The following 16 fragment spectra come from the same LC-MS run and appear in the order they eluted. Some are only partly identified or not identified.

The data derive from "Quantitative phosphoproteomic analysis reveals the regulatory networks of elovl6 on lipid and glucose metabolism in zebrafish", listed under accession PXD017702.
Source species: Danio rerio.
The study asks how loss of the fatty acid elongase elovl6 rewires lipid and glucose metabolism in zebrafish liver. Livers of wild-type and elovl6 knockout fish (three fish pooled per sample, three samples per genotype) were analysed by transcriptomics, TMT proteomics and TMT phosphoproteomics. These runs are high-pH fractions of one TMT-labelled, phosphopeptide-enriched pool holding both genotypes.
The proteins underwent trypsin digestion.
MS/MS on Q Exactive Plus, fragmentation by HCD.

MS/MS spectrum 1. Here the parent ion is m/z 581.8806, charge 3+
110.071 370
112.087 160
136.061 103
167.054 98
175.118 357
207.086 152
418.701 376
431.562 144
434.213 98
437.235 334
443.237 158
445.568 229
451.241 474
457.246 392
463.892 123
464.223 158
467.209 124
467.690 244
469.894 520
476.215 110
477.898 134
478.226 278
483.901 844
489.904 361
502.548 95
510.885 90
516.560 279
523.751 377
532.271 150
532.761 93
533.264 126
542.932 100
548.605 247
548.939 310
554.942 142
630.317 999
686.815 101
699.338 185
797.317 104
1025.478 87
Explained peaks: no assignments
Call: not identified

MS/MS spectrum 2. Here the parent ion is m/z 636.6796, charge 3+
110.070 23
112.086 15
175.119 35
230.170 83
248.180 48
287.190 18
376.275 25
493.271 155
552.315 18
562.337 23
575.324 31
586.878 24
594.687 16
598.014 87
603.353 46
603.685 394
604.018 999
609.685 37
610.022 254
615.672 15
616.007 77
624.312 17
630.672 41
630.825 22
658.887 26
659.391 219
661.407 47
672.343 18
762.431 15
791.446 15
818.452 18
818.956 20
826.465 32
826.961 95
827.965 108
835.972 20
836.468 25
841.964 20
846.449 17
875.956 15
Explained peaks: 376.275 [y1 +K[TMT6plex]], 562.337 [y3 +GE], 661.407 [y4 +V], 659.391 [y8^2], 287.190 [b1 +[TMT6plex]-G], 624.312 [b7^2], 762.431 [y10-H3PO4^2], 493.271 [b3-H3PO4], 575.324 [b7-H3PO4^2], 604.018 [precursor-H3PO4^3], 630.672 [precursor-H2O^3], 110.070 [imm(H)], 230.170 [cleaved tag]
Call: [TMT6plex]-GHS[Phospho]PSK[TMT6plex]DVGEK[TMT6plex]
Chance of being right: 99%

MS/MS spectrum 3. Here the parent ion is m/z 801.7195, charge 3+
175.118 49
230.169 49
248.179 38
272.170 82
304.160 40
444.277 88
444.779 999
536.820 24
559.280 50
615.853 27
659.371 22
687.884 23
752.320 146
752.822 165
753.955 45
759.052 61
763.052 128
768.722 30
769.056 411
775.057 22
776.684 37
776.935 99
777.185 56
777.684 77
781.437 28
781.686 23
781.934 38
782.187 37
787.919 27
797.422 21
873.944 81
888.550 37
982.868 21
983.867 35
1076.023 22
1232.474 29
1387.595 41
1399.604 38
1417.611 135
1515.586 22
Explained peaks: 175.118 [y1 +R], 304.160 [y2 +E], 1515.586 [y15], 888.550 [b4], 444.779 [b4^2], 536.820 [b6^2 +PS], 615.853 [b8^2 +AS], 659.371 [b9^2 +S], 687.884 [b10^2 +G], 787.919 [b12^2 +AE], 873.944 [b14^2 +GD], 559.280 [y5-H3PO4], 1417.611 [y15-H3PO4], 769.056 [precursor-H3PO4^3], 230.169 [cleaved tag]
Call: [TMT6plex]-SK[TMT6plex]VDPSASSGAEGDVSS[Phospho]ER
Chance of being right: 70%
Other possibilities: [TMT6plex]-SK[TMT6plex]VDPSASSGAEGDVS[Phospho]SER, probability 30%
These differ only in where the modification sits.

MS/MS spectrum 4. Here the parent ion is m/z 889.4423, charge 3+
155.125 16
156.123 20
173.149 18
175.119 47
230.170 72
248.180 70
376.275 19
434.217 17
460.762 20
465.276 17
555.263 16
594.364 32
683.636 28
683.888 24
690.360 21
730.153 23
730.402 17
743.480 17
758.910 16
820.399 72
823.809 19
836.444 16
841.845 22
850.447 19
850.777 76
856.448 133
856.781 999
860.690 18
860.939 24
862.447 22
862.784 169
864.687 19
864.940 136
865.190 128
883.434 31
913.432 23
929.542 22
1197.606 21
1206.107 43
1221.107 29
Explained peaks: 175.119 [y1 +R], 434.217 [y3 +QM], 460.762 [y5^2 +K[TMT6plex]E], 690.360 [y9^2], 820.399 [y11^2 +ME], 913.432 [y13^2 +AD], 743.480 [b3-H3PO4], 929.542 [b5-H3PO4], 465.276 [b5-H3PO4^2], 1197.606 [b15-H3PO4^2], 856.781 [precursor-H3PO4^3], 883.434 [precursor-H2O^3], 230.170 [cleaved tag]
Call: [TMT6plex]-SK[TMT6plex]S[Phospho]ADMEQTTEK[TMT6plex]EQMR
Chance of being right: 55%
Other possibilities: [TMT6plex]-S[Phospho]K[TMT6plex]SADMEQTTEK[TMT6plex]EQMR, probability 30%
These differ only in where the modification sits.

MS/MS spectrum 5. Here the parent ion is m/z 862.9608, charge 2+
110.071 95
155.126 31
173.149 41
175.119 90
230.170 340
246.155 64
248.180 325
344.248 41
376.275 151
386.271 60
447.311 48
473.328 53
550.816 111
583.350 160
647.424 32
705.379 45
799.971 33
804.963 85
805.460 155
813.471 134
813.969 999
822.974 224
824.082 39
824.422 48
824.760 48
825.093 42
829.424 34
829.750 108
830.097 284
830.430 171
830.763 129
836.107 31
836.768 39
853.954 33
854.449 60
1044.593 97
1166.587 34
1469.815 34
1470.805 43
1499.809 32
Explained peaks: 376.275 [y1 +K[TMT6plex]], 447.311 [y2 +A], 647.424 [y4 +SI], 1044.593 [y7 +YYA], 386.271 [b1 +[TMT6plex]-R], 583.350 [b3-H3PO4], 813.969 [precursor-H3PO4^2], 853.954 [precursor-H2O^2], 854.449 [precursor-NH3^2], 230.170 [cleaved tag]
Call: [TMT6plex]-RNT[Phospho]YYASIAK[TMT6plex]
Chance of being right: 95%

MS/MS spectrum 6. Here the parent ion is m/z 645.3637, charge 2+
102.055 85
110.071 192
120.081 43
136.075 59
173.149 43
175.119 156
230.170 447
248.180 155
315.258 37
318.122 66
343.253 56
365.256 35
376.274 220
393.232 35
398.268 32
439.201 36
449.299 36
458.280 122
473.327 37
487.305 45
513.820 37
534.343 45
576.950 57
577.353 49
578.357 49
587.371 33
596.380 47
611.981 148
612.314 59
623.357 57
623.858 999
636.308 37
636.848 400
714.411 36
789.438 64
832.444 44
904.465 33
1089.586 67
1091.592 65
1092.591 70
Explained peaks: no assignments
Call: no confident match

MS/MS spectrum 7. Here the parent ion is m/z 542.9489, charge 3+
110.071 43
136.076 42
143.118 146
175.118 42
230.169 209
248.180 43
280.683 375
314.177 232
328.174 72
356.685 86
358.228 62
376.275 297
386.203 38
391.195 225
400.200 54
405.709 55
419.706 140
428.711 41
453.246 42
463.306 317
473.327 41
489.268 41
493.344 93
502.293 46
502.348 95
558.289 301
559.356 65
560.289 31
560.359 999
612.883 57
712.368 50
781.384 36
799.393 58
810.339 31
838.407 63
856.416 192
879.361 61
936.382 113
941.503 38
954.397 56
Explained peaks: 376.275 [y1 +K[TMT6plex]], 463.306 [y2 +S], 560.359 [y3 +P], 280.683 [y3^2], 358.228 [b1 +[TMT6plex]-Q], 489.268 [b2 +M], 810.339 [b5 +S[Phospho]PG], 954.397 [b7 +SG], 558.289 [b3-H3PO4], 712.368 [b5-H3PO4], 799.393 [b6-H3PO4], 879.361 [b6-H2O], 856.416 [b7-H3PO4], 936.382 [b7-H2O], 230.169 [cleaved tag]
Call: [TMT6plex]-QMS[Phospho]PGSGIPSK[TMT6plex]
Chance of being right: 99%

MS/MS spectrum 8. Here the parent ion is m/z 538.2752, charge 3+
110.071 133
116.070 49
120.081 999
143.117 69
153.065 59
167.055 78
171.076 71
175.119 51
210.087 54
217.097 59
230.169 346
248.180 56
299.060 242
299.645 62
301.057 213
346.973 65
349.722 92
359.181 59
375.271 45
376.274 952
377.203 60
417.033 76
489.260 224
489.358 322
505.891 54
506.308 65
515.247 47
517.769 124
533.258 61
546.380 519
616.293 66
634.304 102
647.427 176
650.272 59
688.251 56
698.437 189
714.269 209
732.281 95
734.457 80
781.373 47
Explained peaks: 376.274 [y1 +K[TMT6plex]], 489.358 [y2 +I], 546.380 [y3 +G], 647.427 [y4 +T], 734.457 [y5 +S], 377.203 [b1 +[TMT6plex]-M[Oxidation]], 732.281 [b4 +S[Phospho]ST], 533.258 [b3-H3PO4], 634.304 [b4-H3PO4], 714.269 [b4-H2O], 781.373 [b5-H3PO4], 120.081 [imm(F)], 230.169 [cleaved tag]
Call: [TMT6plex]-M[Oxidation]S[Phospho]STFSTGIK[TMT6plex]
Chance of being right: 75%
Other possibilities: [TMT6plex]-M[Oxidation]SS[Phospho]TFSTGIK[TMT6plex], probability 20%
These differ only in where the modification sits.

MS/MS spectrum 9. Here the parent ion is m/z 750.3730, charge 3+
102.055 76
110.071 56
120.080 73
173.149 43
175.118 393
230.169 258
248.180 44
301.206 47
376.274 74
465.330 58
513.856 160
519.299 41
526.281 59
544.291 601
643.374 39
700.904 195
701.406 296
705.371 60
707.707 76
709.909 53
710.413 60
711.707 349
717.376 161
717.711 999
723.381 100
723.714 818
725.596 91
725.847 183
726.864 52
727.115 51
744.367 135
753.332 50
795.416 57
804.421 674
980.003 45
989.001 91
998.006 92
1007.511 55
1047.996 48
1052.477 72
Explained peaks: 175.118 [y1 +R], 753.332 [y6], 1052.477 [y9 +GIE], 705.371 [y10^2 +K[TMT6plex]], 804.421 [y12^2 +PT], 795.416 [y12-H2O^2], 544.291 [b4-H3PO4], 989.001 [b15-H3PO4^2], 717.711 [precursor-H3PO4^3], 744.367 [precursor-H2O^3], 102.055 [imm(E)], 120.080 [imm(F)], 230.169 [cleaved tag]
Call: [TMT6plex]-GSST[Phospho]PTK[TMT6plex]GIENMAFDR
Chance of being right: 55%
Other possibilities: [TMT6plex]-GSS[Phospho]TPTK[TMT6plex]GIENMAFDR, probability 20%; [TMT6plex]-GS[Phospho]STPTK[TMT6plex]GIENMAFDR, probability 15%
These differ only in where the modification sits.

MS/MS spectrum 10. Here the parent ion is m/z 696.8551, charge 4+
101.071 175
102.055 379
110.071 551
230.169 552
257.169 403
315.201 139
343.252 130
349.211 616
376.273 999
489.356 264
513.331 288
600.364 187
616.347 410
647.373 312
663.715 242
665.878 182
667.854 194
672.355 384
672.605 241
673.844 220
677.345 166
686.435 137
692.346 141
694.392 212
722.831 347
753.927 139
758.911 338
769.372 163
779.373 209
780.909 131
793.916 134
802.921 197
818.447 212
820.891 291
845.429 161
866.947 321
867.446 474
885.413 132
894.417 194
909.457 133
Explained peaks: 376.273 [y1 +K[TMT6plex]], 513.331 [y2 +H], 257.169 [y2^2], 600.364 [y3 +S], 349.211 [y4^2 +P], 343.252 [b1 +[TMT6plex]-L], 722.831 [b11^2], 779.373 [b12^2 +L], 894.417 [b14^2 +TE], 673.844 [b11-H3PO4^2], 780.909 [b13-H3PO4^2], 820.891 [b13-H2O^2], 845.429 [b14-H3PO4^2], 885.413 [b14-H2O^2], 909.457 [b15-H3PO4^2], 672.355 [precursor-H3PO4^4], 692.346 [precursor-H2O^4], 101.071 [imm(Q)], 102.055 [imm(E)], 110.071 [imm(H)], 230.169 [cleaved tag], 672.605 [precursor-H3PO4^4 M+1]
Call: [TMT6plex]-LS[Phospho]GTAARSFEDLTEQATPSHK[TMT6plex]
Chance of being right: 60%
Other possibilities: [TMT6plex]-LSGT[Phospho]AARSFEDLTEQATPSHK[TMT6plex], probability 25%; [TMT6plex]-LSGTAARS[Phospho]FEDLTEQATPSHK[TMT6plex], probability 15%
These differ only in where the modification sits.

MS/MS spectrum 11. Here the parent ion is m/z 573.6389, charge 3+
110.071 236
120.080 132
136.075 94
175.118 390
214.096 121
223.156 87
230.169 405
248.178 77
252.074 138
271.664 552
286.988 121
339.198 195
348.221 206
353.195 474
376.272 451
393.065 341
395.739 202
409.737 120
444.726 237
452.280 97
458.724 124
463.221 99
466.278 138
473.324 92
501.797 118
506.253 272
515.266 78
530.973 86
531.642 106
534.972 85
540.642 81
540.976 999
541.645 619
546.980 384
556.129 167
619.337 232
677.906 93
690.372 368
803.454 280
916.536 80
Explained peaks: 175.118 [y1 +R], 506.253 [y4 +TTE], 619.337 [y5 +I], 690.372 [y6 +A], 803.454 [y7 +L], 916.536 [y8 +L], 458.724 [b5^2], 515.266 [b6^2 +L], 271.664 [b3-H3PO4^2], 353.195 [b4-H3PO4^2], 409.737 [b5-H3PO4^2], 466.278 [b6-H3PO4^2], 501.797 [b7-H3PO4^2], 540.976 [precursor-H3PO4^3], 136.075 [imm(Y)], 230.169 [cleaved tag]
Call: [TMT6plex]-RSS[Phospho]YLLAITTER
Chance of being right: 75%
Other possibilities: [TMT6plex]-RS[Phospho]SYLLAITTER, probability 20%
These differ only in where the modification sits.

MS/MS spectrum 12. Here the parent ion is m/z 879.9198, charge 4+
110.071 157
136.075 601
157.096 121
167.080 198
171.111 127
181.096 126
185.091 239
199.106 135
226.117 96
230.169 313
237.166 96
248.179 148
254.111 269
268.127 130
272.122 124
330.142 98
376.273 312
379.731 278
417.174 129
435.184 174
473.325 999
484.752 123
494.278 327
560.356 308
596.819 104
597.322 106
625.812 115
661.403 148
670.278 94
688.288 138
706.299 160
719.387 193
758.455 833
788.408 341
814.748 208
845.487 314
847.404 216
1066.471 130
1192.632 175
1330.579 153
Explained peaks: 376.273 [y1 +K[TMT6plex]], 473.325 [y2 +P], 237.166 [y2^2], 560.356 [y3 +S], 661.403 [y4 +T], 758.455 [y5 +P], 379.731 [y5^2], 845.487 [y6 +S], 1192.632 [y9 +PSY], 596.819 [y9^2], 494.278 [b2 +[TMT6plex]-YT], 719.387 [b4 +PQ], 788.408 [b5-H3PO4], 1066.471 [b7-H2O], 1330.579 [b9-H2O], 157.096 [int. PS-CO], 167.080 [int. PS-H2O], 171.111 [int. TP-CO], 181.096 [int. TP-H2O], 185.091 [int. PS], 199.106 [int. TP], 226.117 [int. PQ], 254.111 [int. PSS-H2O], 272.122 [int. PSS], 435.184 [int. SPSY], 136.075 [imm(Y)], 230.169 [cleaved tag], 597.322 [y9^2 M+1]
Call: [TMT6plex]-YTPQS[Phospho]PTYTPSSPSYSPSSPSYSPTSPK[TMT6plex]
Chance of being right: 90%

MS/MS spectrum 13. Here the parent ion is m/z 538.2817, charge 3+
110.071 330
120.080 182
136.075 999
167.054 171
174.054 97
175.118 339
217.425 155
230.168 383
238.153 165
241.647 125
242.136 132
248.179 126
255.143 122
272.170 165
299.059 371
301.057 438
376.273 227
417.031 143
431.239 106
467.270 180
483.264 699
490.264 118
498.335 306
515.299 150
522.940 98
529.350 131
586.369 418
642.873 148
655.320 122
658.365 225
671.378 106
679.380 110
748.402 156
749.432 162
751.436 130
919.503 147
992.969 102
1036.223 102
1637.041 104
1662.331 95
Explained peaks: 175.118 [y1 +R], 272.170 [y2 +P], 483.264 [y4 +PN], 242.136 [y4^2], 529.350 [b3 +[TMT6plex]-VLS], 586.369 [b4 +G], 749.432 [b5 +Y], 255.143 [y2-NH3], 679.380 [y6-H3PO4], 919.503 [b7-H3PO4], 136.075 [imm(Y)], 230.168 [cleaved tag]
Call: [TMT6plex]-VLSGYST[Phospho]LPNPR
Chance of being right: 70%
Other possibilities: [TMT6plex]-VLSGYS[Phospho]TLPNPR, probability 25%
These differ only in where the modification sits.

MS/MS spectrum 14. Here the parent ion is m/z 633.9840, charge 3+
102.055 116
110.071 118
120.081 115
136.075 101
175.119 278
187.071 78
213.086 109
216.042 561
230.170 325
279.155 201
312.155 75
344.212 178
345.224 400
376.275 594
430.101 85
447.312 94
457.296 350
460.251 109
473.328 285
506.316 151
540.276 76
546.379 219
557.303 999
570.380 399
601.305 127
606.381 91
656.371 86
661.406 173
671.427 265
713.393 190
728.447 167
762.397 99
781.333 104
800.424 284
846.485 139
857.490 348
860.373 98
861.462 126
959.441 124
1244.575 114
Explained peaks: 175.119 [y1 +R], 345.224 [y3 +VA], 460.251 [y4 +D], 557.303 [y5 +P], 279.155 [y5^2], 656.371 [y6 +V], 713.393 [y7 +G], 800.424 [y8 +S], 344.212 [b1 +[TMT6plex]-N], 457.296 [b2 +L], 570.380 [b3 +L], 671.427 [b4 +T], 728.447 [b5 +G], 857.490 [b6 +E], 1244.575 [b9 +Y[Phospho]SG], 540.276 [y5-NH3], 187.071 [int. GE], 213.086 [int. PD], 312.155 [int. VPD], 430.101 [int. GEY[Phospho]], 102.055 [imm(E)], 136.075 [imm(Y)], 216.042 [imm(Y(ph))], 230.170 [cleaved tag]
Call: [TMT6plex]-NLLTGEY[Phospho]SGVPDVAR
Chance of being right: 95%

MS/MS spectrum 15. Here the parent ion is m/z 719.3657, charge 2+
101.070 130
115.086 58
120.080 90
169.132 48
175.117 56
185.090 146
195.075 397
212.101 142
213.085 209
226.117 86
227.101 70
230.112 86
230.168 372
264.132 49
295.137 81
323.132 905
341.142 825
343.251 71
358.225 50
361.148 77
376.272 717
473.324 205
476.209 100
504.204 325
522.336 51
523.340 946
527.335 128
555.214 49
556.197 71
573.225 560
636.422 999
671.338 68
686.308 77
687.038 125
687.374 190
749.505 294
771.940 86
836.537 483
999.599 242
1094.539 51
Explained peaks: 376.272 [y1 +K[TMT6plex]], 523.340 [y2 +F], 636.422 [y3 +L], 749.505 [y4 +I], 836.537 [y5 +S], 999.599 [y6 +Y], 213.085 [b2-H3PO4], 341.142 [b3-H3PO4], 504.204 [b4-H3PO4], 212.101 [int. TQ-H2O], 230.112 [int. TQ], 101.070 [imm(Q)], 120.080 [imm(F)], 230.168 [cleaved tag]
Call: [Acetyl]-S[Phospho]TQYSILFK[TMT6plex]
Chance of being right: 55%
Other possibilities: [Acetyl]-ST[Phospho]QYSILFK[TMT6plex], probability 45%
These differ only in where the modification sits.

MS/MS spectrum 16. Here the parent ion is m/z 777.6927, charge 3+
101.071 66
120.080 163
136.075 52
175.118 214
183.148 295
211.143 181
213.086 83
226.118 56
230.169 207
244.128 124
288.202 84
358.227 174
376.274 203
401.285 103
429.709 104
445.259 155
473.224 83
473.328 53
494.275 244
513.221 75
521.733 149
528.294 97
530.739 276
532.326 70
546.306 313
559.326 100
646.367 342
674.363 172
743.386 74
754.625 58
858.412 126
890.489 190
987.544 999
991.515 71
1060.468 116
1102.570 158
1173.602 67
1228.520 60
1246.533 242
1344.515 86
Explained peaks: 175.118 [y1 +R], 288.202 [y2 +L], 401.285 [y3 +L], 532.326 [y4 +M], 646.367 [y5 +N], 890.489 [y7 +LM], 987.544 [y8 +P], 494.275 [y8^2], 1102.570 [y9 +D], 1173.602 [y10 +A], 358.227 [b1 +[TMT6plex]-Q], 445.259 [b2 +S], 546.306 [b3 +T], 674.363 [b4 +Q], 1344.515 [b10], 528.294 [b3-H2O], 743.386 [b5-H3PO4], 858.412 [b6-H3PO4], 1060.468 [b8-H3PO4], 1246.533 [b10-H3PO4], 183.148 [int. PL-CO], 211.143 [int. PL], 213.086 [int. DP], 101.071 [imm(Q)], 230.169 [cleaved tag]
Call: [TMT6plex]-QSTQS[Phospho]DSDADPLMNMLLR
Chance of being right: 98%